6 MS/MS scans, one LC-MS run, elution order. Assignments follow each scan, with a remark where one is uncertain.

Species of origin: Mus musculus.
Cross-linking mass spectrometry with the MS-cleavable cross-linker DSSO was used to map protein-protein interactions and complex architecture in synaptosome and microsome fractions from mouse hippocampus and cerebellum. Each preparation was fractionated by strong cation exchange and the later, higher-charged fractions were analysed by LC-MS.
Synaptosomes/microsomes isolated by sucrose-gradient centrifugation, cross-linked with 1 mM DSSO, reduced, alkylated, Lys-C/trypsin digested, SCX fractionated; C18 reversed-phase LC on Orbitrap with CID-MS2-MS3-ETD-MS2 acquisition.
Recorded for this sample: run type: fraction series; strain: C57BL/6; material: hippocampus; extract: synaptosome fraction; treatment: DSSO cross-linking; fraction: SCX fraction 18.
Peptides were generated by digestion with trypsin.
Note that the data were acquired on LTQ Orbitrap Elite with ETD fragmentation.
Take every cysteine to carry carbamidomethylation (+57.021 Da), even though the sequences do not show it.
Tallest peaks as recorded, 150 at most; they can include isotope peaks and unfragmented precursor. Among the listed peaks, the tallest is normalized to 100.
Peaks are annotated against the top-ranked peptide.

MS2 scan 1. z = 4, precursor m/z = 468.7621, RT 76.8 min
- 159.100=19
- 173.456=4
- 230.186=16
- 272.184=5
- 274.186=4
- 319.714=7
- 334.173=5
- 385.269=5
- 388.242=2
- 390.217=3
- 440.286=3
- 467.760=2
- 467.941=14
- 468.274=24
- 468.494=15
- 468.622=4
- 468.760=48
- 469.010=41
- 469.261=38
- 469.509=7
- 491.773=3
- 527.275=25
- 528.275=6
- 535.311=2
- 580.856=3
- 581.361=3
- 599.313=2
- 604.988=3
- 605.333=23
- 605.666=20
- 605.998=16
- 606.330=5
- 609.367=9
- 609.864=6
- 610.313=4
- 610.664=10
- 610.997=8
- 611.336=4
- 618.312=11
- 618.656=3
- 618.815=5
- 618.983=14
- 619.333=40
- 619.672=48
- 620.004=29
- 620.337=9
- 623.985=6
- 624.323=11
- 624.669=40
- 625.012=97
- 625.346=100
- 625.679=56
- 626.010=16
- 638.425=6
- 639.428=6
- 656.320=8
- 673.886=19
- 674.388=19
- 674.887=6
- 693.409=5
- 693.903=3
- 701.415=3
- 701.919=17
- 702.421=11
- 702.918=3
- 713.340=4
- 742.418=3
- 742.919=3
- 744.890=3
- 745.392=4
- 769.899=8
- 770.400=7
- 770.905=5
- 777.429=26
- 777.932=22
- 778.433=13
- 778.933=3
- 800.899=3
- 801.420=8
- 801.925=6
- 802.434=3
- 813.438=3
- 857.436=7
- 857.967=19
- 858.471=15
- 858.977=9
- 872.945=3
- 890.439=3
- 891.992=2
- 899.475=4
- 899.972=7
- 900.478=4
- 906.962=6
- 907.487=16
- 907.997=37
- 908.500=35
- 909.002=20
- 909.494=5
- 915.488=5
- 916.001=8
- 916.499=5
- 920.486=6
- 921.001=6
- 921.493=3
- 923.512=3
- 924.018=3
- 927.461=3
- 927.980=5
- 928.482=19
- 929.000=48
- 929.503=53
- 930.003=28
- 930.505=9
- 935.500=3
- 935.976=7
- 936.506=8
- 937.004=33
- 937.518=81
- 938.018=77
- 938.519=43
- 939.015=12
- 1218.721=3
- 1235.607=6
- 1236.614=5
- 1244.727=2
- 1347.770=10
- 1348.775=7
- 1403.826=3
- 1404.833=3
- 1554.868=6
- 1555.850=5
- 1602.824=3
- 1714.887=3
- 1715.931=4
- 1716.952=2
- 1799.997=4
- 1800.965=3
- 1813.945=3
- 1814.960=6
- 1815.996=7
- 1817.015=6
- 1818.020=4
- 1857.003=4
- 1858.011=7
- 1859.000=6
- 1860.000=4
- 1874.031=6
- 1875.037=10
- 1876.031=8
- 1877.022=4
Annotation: 159.100 z1, 272.184 z2, 385.269 z3, 638.425 z5, 319.714 z5²⁺, 440.286 z8²⁺, 580.856 z11²⁺, 673.886 z13²⁺, 742.418 z14²⁺, 230.186 c2, 390.217 c3, 527.275 c4, 656.320 c5, 713.340 c6, 1235.607 c12, 744.890 c14²⁺, 857.967 c16²⁺, 639.428 z5+H, 1347.770 z13+H, 468.760 precursor⁴⁺, 469.010 precursor⁴⁺ isotope, 469.261 precursor⁴⁺ 2nd isotope, 469.509 precursor⁴⁺ 3rd isotope, 528.275 c4 isotope, 581.361 z11²⁺ isotope, 674.388 z13²⁺ isotope, 674.887 z13²⁺ 2nd isotope, 742.919 z14²⁺ isotope, 745.392 c14²⁺ isotope, 858.471 c16²⁺ isotope, 858.977 c16²⁺ 2nd isotope, 1236.614 c12 isotope, 1348.775 z13+H isotope
Match: VLCHEGSPPAAVRPLLR - 99%

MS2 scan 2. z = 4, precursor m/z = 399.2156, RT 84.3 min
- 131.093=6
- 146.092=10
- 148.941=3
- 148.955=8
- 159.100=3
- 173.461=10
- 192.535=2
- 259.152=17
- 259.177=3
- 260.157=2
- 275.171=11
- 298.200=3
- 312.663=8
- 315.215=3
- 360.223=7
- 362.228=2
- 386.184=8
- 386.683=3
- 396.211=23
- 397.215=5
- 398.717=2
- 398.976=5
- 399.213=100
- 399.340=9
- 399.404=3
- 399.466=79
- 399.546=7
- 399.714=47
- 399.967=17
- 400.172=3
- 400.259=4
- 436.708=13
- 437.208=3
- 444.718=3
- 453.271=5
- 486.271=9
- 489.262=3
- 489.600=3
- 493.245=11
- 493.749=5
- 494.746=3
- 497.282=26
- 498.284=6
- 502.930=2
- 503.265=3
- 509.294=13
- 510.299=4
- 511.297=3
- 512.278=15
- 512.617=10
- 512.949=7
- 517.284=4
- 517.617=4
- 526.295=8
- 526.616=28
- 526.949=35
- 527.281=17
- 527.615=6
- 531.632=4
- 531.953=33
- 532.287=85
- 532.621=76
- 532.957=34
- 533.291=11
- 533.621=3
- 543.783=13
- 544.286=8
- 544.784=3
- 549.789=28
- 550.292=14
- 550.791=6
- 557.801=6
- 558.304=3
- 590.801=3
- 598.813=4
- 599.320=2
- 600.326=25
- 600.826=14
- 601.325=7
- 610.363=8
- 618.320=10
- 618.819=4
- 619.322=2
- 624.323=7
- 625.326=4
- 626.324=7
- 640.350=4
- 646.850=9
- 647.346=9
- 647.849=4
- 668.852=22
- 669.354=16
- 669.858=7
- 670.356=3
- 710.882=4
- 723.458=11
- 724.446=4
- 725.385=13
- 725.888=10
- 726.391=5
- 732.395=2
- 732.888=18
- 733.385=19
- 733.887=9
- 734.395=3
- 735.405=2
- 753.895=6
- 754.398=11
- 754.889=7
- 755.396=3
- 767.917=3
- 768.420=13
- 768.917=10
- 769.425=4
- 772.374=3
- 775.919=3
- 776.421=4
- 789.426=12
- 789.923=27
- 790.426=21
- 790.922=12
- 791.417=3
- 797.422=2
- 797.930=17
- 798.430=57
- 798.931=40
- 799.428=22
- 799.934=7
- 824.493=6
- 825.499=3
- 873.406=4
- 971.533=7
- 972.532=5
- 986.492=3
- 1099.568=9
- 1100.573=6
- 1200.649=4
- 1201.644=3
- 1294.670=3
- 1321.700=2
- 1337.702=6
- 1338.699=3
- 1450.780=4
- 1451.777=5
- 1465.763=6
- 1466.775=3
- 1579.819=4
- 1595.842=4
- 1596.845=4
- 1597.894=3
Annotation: 275.171 y2, 131.093 z1, 259.152 z2, 396.211 z3, 509.294 z4, 624.323 z5, 312.663 z5²⁺, 386.184 z6²⁺, 436.708 z7²⁺, 493.245 z8²⁺, 549.789 z9²⁺, 618.320 z10²⁺, 725.385 z12²⁺, 753.895 z13²⁺, 502.930 z13³⁺, 146.092 c2, 259.177 c3, 360.223 c4, 497.282 c5, 610.363 c6, 723.458 c7, 362.228 c7²⁺, 824.493 c8, 971.533 c9, 486.271 c9²⁺, 543.783 c10²⁺, 600.326 c11²⁺, 668.852 c12²⁺, 732.888 c13²⁺, 397.215 z3+H, 510.299 z4+H, 625.326 z5+H, 873.406 z7+H, 986.492 z8+H, 399.213 precursor⁴⁺, 531.953 precursor³⁺, 797.422 precursor²⁺, 260.157 z2 isotope, 386.683 z6²⁺ isotope, 399.466 precursor⁴⁺ isotope, 399.714 precursor⁴⁺ 2nd isotope, 399.967 precursor⁴⁺ 3rd isotope, 437.208 z7²⁺ isotope, 493.749 z8²⁺ isotope, 498.284 c5 isotope, 503.265 z13³⁺ isotope, 544.286 c10²⁺ isotope, 544.784 c10²⁺ 2nd isotope, 550.292 z9²⁺ isotope, 550.791 z9²⁺ 2nd isotope, 600.826 c11²⁺ isotope, 601.325 c11²⁺ 2nd isotope, 618.819 z10²⁺ isotope, 619.322 z10²⁺ 2nd isotope, 669.354 c12²⁺ isotope, 669.858 c12²⁺ 2nd isotope, 670.356 c12²⁺ 3rd isotope, 725.888 z12²⁺ isotope, 726.391 z12²⁺ 2nd isotope, 733.385 c13²⁺ isotope, 733.887 c13²⁺ 2nd isotope, 734.395 c13²⁺ 3rd isotope, 754.398 z13²⁺ isotope, 825.499 c8 isotope, 972.532 c9 isotope
Match: AGLTHIITM[Oxidation]DLHQK - 50% or AGLTHLITM[Oxidation]DLHQK - 50%

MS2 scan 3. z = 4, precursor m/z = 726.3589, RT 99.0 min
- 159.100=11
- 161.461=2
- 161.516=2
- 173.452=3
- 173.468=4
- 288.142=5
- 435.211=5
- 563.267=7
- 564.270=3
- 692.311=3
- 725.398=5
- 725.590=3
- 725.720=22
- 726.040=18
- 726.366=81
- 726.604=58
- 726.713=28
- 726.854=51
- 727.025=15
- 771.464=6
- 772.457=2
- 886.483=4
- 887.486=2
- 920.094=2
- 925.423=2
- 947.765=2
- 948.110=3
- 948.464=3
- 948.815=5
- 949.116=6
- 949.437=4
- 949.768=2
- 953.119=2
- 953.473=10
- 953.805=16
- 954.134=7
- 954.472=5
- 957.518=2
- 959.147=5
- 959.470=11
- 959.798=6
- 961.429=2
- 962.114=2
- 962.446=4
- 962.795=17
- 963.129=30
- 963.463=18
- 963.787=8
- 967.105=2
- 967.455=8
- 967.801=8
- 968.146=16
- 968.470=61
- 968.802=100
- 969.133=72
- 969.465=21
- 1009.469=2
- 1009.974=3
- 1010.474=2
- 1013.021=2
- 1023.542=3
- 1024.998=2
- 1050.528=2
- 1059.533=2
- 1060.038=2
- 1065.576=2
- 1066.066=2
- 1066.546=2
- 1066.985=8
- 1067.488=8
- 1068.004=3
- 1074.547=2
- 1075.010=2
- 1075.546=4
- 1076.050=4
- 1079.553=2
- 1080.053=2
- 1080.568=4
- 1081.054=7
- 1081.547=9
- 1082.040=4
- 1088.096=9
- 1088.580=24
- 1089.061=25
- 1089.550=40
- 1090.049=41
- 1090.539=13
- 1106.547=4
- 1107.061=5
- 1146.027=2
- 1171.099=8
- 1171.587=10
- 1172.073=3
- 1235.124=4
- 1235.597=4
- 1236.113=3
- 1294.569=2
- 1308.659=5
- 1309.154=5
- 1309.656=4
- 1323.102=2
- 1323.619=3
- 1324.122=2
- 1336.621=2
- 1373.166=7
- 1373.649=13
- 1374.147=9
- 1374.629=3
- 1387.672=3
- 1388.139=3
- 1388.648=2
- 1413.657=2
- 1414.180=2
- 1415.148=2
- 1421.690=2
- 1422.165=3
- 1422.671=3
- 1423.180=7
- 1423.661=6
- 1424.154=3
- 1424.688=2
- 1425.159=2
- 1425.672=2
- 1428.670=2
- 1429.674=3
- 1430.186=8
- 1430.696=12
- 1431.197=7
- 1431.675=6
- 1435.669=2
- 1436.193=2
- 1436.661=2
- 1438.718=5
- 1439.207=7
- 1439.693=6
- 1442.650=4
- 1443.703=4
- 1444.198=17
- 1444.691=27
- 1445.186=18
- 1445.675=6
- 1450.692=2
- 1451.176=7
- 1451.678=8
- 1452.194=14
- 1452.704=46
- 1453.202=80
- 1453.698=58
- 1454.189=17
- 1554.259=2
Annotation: 159.100 z1, 288.142 z2, 435.211 z3, 563.267 z4, 692.311 z5, 1075.546 z8, 1009.469 z18²⁺, 1066.985 z19²⁺, 771.464 c6, 886.483 c7, 1106.547 c20²⁺, 1171.099 c21²⁺, 1235.124 c22²⁺, 1308.659 c23²⁺, 1373.166 c24²⁺, 1430.696 z12+H, 968.146 precursor³⁺, 564.270 z4 isotope, 887.486 c7 isotope, 1009.974 z18²⁺ isotope, 1010.474 z18²⁺ 2nd isotope, 1067.488 z19²⁺ isotope, 1309.154 c23²⁺ isotope, 1309.656 c23²⁺ 2nd isotope
Match: LQVAWRDAQQSSSPAADNLREQFER - 90%

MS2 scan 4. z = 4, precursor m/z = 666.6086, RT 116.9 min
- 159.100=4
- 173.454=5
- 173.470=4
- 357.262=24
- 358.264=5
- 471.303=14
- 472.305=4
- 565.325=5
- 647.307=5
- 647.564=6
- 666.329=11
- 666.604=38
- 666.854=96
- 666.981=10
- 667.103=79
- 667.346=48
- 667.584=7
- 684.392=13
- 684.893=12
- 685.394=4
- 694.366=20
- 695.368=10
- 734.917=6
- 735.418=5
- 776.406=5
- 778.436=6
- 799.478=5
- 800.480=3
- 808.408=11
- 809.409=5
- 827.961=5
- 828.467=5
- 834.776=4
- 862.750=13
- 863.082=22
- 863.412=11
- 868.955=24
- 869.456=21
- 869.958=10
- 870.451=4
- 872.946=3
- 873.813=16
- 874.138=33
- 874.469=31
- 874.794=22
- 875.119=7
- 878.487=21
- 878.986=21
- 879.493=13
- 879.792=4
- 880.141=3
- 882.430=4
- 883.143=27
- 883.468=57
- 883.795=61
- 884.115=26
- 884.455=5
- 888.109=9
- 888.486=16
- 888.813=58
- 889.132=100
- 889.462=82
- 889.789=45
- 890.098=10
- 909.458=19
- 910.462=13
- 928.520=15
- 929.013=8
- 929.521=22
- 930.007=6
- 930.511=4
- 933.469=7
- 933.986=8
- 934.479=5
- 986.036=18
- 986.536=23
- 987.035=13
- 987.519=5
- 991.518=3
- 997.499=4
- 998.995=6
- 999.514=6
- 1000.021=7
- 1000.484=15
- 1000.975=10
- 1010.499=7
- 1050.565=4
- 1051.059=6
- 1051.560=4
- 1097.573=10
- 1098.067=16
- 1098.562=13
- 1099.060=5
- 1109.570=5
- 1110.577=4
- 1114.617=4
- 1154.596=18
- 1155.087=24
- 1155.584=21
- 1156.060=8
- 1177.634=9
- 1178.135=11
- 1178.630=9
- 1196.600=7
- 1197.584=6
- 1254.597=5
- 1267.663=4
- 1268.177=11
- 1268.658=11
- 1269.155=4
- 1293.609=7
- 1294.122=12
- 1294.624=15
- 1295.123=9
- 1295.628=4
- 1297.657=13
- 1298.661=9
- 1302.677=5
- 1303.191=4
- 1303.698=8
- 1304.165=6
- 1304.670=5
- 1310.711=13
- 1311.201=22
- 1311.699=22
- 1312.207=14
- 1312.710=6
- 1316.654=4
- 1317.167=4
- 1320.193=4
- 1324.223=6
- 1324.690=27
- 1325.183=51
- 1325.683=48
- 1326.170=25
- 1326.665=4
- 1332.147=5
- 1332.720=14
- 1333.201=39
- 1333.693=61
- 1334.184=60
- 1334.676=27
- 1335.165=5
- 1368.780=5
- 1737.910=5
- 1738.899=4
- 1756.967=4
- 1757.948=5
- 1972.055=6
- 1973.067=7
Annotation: 357.262 z3, 471.303 z4, 799.478 z7, 928.520 z8, 1114.617 z10, 684.392 z12²⁺, 734.917 z13²⁺, 778.436 z14²⁺, 827.961 z15²⁺, 986.036 z18²⁺, 1050.565 z19²⁺, 565.325 c4, 694.366 c5, 808.408 c6, 909.458 c7, 1010.499 c8, 1109.570 c9, 1196.600 c10, 1297.657 c11, 933.469 c16²⁺, 997.499 c17²⁺, 1097.573 c19²⁺, 1154.596 c20²⁺, 1267.663 c22²⁺, 1368.780 z12+H, 1756.967 z16+H, 666.604 precursor⁴⁺, 358.264 z3 isotope, 472.305 z4 isotope, 666.854 precursor⁴⁺ isotope, 667.103 precursor⁴⁺ 2nd isotope, 684.893 z12²⁺ isotope, 685.394 z12²⁺ 2nd isotope, 695.368 c5 isotope, 735.418 z13²⁺ isotope, 800.480 z7 isotope, 809.409 c6 isotope, 828.467 z15²⁺ isotope, 910.462 c7 isotope, 986.536 z18²⁺ isotope, 987.035 z18²⁺ 2nd isotope, 1051.059 z19²⁺ isotope, 1051.560 z19²⁺ 2nd isotope, 1098.067 c19²⁺ isotope, 1098.562 c19²⁺ 2nd isotope, 1099.060 c19²⁺ 3rd isotope, 1110.577 c9 isotope, 1298.661 c11 isotope
Match: FFRPENTTVSTRPSVEQLSNLIK - 99%

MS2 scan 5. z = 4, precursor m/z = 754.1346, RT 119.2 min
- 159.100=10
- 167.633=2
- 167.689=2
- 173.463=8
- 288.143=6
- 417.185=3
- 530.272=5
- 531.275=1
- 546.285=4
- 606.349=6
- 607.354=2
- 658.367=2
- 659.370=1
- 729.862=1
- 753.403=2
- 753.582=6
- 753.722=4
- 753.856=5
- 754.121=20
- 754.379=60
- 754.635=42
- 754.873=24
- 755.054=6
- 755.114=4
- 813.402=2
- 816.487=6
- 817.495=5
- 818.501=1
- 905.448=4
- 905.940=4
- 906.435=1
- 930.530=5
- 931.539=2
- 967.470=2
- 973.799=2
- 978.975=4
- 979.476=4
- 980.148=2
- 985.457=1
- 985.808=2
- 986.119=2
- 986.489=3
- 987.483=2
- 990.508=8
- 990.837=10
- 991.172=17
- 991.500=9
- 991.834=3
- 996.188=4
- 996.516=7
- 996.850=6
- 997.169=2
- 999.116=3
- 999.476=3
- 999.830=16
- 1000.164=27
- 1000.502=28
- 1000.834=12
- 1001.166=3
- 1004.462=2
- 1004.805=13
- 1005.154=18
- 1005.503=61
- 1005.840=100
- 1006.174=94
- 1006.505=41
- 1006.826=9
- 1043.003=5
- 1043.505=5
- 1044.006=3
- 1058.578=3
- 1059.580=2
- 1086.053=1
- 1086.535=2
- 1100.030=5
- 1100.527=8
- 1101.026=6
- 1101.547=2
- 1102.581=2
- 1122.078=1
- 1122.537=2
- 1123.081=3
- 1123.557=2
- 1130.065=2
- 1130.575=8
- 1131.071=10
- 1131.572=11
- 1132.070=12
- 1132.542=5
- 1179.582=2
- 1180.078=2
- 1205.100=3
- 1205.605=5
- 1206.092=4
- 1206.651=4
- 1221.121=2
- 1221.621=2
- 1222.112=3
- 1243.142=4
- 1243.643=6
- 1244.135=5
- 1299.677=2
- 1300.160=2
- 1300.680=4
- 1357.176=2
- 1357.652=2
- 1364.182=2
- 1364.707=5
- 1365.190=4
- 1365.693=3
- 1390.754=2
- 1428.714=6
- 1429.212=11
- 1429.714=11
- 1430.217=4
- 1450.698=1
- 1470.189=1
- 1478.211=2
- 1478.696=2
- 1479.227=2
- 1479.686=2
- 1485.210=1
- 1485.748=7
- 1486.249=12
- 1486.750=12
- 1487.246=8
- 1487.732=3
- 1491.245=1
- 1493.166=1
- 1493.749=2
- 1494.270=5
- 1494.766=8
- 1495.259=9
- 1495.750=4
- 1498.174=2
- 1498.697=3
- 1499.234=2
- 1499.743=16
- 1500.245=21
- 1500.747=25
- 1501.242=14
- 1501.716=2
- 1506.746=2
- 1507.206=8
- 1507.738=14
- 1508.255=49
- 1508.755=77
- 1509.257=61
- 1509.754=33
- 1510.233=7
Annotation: 546.285 y4, 159.100 z1, 288.143 z2, 417.185 z3, 530.272 z4, 658.367 z5, 905.448 z17²⁺, 978.975 z18²⁺, 1043.003 z19²⁺, 1100.030 z20²⁺, 1205.100 z22²⁺, 606.349 c4, 816.487 c6, 930.530 c7, 1058.578 c8, 1390.754 c11, 1086.053 c19²⁺, 1243.142 c22²⁺, 1299.677 c23²⁺, 1364.182 c24²⁺, 1428.714 c25²⁺, 531.275 z4+H, 659.370 z5+H, 607.354 c4 isotope, 817.495 c6 isotope, 818.501 c6 2nd isotope, 931.539 c7 isotope, 979.476 z18²⁺ isotope, 1043.505 z19²⁺ isotope, 1044.006 z19²⁺ 2nd isotope, 1059.580 c8 isotope, 1100.527 z20²⁺ isotope, 1101.026 z20²⁺ 2nd isotope, 1205.605 z22²⁺ isotope, 1243.643 c22²⁺ isotope, 1244.135 c22²⁺ 2nd isotope, 1429.212 c25²⁺ isotope, 1429.714 c25²⁺ 2nd isotope, 1430.217 c25²⁺ 3rd isotope
Match: VWFRIPNQFQGSPPAPSDESVKIEER - 90%

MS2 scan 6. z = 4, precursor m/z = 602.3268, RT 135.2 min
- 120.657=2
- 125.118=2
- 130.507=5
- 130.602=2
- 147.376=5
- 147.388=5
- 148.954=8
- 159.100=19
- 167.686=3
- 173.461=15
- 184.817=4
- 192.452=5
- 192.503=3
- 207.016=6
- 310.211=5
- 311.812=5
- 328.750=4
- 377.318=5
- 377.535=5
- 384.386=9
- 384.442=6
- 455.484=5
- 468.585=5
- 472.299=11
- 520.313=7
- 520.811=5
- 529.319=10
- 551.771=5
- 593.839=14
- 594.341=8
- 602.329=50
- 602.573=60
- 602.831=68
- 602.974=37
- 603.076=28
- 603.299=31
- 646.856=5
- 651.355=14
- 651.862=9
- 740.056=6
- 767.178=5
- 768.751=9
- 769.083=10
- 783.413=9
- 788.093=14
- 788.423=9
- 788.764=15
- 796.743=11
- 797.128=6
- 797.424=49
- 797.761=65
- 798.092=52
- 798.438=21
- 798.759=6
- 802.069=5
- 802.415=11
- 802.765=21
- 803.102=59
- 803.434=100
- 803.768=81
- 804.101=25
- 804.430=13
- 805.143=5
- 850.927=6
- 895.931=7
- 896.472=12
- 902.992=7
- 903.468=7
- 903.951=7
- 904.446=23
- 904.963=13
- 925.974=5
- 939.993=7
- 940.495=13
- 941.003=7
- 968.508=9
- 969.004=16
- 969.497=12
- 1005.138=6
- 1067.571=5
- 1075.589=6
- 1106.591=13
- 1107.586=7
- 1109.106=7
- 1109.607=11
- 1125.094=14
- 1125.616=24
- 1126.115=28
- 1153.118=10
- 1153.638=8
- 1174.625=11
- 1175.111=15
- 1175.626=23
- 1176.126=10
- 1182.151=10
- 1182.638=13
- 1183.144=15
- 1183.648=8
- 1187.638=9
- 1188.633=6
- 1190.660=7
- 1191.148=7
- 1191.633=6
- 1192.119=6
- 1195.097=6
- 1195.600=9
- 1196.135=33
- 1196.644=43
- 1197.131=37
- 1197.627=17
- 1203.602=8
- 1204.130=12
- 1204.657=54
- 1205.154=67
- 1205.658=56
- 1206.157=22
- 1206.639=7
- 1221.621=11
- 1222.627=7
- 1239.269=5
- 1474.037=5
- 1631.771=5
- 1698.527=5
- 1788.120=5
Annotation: 159.100 z1, 472.299 z4, 529.319 z5, 520.313 z10²⁺, 593.839 z11²⁺, 651.355 z12²⁺, 1106.591 c10, 1221.621 c11, 896.472 c16²⁺, 939.993 c17²⁺, 968.508 c18²⁺, 1125.094 c21²⁺, 602.329 precursor⁴⁺, 802.765 precursor³⁺, 520.811 z10²⁺ isotope, 594.341 z11²⁺ isotope, 651.862 z12²⁺ isotope, 803.102 precursor³⁺ isotope, 803.434 precursor³⁺ 2nd isotope, 803.768 precursor³⁺ 3rd isotope, 940.495 c17²⁺ isotope, 941.003 c17²⁺ 2nd isotope, 969.004 c18²⁺ isotope, 1107.586 c10 isotope, 1222.627 c11 isotope
Match: SSVLENFVGRDFLPRGSGIVTR - 90%